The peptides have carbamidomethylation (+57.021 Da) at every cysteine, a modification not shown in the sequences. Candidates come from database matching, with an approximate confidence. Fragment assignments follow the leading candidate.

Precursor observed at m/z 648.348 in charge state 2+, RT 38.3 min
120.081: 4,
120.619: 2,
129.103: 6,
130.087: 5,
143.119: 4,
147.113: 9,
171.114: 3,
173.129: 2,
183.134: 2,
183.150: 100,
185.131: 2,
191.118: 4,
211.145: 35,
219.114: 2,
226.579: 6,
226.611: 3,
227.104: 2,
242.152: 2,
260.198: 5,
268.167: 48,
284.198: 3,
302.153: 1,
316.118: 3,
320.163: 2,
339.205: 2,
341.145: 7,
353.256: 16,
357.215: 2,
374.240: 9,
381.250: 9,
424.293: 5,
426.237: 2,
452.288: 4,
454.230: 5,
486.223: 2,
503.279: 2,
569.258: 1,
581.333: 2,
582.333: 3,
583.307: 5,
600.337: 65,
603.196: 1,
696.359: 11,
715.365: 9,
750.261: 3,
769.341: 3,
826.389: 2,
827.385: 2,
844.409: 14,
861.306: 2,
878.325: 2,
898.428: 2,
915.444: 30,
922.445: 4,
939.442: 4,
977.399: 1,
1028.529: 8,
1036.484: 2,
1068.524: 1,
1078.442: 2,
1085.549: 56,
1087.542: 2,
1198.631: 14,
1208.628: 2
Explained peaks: [(129.103, "y1-H2O"), (130.087, "y1-NH3"), (143.119, "int. LG-CO"), (147.113, "y1"), (171.114, "int. LG"), (183.150, "a2"), (185.131, "int. LA"), (211.145, "b2"), (227.104, "int. PE"), (242.152, "int. GLA"), (260.198, "y2"), (268.167, "b3"), (284.198, "int. LGL"), (341.145, "int. PEN"), (353.256, "a4"), (357.215, "y3-NH3"), (374.240, "y3"), (381.250, "b4"), (424.293, "a5"), (452.288, "b5"), (454.230, "int. PENL"), (503.279, "y4"), (581.333, "b6"), (583.307, "y5-NH3"), (600.337, "y5"), (696.359, "b7"), (715.365, "y6"), (826.389, "y7-H2O"), (827.385, "y7-NH3"), (844.409, "y7"), (915.444, "y8"), (1028.529, "y9"), (1068.524, "y10-NH3"), (1085.549, "y10"), (1198.631, "y11")]
Assignment: PLGLAEDPENLK
Certainty: secure
Other possibilities: none in contention
Modified residues: none
Formula: C57H94N14O20
Theoretical neutral mass: 1294.6769 Da
Bond coverage: 11 of 11
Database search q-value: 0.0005
From protein: Chlorophyll a-b binding protein 4, chloroplastic (LHCA4, P27521)
Taxon: Arabidopsis thaliana
Specificity: one end was not made by the enzyme

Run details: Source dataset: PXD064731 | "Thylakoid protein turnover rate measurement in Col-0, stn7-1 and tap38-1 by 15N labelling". The sample comes from Arabidopsis thaliana. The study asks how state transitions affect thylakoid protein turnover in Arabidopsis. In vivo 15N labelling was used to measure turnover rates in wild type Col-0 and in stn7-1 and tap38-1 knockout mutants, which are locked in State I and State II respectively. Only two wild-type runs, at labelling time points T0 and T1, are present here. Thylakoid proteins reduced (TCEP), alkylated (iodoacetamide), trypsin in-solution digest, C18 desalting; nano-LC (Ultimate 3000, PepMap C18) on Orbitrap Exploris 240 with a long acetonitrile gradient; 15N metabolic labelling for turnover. Experimental condition: strain: Col-0; genotype: wild type; treatment: 15N metabolic labelling. The peptides result from digestion with trypsin. Run on Orbitrap Exploris 240, fragmented with HCD.